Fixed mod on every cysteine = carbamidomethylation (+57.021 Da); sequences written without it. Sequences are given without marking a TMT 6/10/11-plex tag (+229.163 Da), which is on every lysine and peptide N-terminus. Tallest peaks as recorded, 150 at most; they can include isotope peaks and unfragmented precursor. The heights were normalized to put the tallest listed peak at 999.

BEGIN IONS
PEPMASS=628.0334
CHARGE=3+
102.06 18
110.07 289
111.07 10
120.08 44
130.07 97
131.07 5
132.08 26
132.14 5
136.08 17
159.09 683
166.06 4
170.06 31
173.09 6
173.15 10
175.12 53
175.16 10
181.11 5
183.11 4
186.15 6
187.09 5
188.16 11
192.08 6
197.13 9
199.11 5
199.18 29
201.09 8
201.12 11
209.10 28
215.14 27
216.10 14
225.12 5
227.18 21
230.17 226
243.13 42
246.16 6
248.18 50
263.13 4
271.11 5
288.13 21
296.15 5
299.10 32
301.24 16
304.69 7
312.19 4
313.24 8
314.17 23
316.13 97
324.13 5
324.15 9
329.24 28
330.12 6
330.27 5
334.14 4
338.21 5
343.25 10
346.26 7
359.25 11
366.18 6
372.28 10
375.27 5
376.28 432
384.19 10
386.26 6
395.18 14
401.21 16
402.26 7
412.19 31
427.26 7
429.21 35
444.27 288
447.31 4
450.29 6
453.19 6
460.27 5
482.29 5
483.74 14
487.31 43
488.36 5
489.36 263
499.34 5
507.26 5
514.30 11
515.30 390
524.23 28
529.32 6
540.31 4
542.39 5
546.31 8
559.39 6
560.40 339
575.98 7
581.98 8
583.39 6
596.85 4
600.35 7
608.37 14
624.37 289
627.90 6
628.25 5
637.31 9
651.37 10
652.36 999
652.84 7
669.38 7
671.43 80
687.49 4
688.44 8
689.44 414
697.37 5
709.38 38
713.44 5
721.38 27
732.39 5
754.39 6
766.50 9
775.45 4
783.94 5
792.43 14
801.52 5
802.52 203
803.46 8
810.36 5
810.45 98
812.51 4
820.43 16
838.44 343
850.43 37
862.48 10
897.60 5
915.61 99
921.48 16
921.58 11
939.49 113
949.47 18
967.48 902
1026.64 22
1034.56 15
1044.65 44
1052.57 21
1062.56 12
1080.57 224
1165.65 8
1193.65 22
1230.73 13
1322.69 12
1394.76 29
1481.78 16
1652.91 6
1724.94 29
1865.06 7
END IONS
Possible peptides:
1. VDAHWELIEAIK | 0.99
Modifications: only the fixed ones
Monoisotopic mass: 1881.0766 Da
Intensity explained: 87%
Cleavages seen: 11 of 11
Observed mass: 1881.078 Da
Residues whose order the peaks leave open: none
Ions assigned:
- 102.06: imm. E
- 110.07: imm. H
- 111.07: imm. H 13C
- 159.09: imm. W
- 173.09: EA-CO internal
- 181.11: AH-CO internal
- 199.18: LI-CO internal
- 201.09: EA internal
- 209.10: AH internal
- 215.14: EL-CO internal
- 225.12: EL-H2O internal
- 227.18: LI internal
- 230.17: tag ion
- 243.13: EL internal
- 288.13: WE-CO internal
- 296.15: HW-CO internal
- 301.24: a1
- 314.17: IEA internal
- 316.13: WE internal
- 324.13: DAH internal
- 324.15: HW internal
- 329.24: b1
- 359.25: y1-NH3
- 376.28: y1
- 395.18: AHW internal
- 427.26: LIEA internal
- 429.21: WEL internal
- 444.27: b2
- 453.19: HWE internal
- 487.31: a3
- 489.36: y2
- 515.30: b3
- 524.23: AHWE internal
- 542.39: y3-H2O
- 560.40: y3
- 624.37: a4
- 652.36: b4
- 652.84: b9-H2O++
- 671.43: y4-H2O
- 689.44: y4
- 697.37: b10++
- 802.52: y5
- 810.45: a5
- 820.43: b5-H2O
- 838.44: b5
- 897.60: y6-H2O
- 915.61: y6
- 939.49: a6
- 949.47: b6-H2O
- 967.48: b6
- 1026.64: y7-H2O
- 1044.65: y7
- 1052.57: a7
- 1062.56: b7-H2O
- 1080.57: b7
- 1165.65: a8
- 1193.65: b8
- 1230.73: y8
- 1322.69: b9

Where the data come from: Source organism: Staphylococcus aureus. Cells or lysate treated with ticagrelor doses, heated across a temperature range; soluble protein collected, processed by modified SP3, trypsin-digested, TMT-labelled, analysed by shotgun LC-MS/MS on a Q Exactive Orbitrap. Experimental condition: tmt mix: ticagrelor doses and temperatures (2D thermal proteome profiling). Proteolysis was carried out with trypsin. For these measurements the instrument was Q Exactive.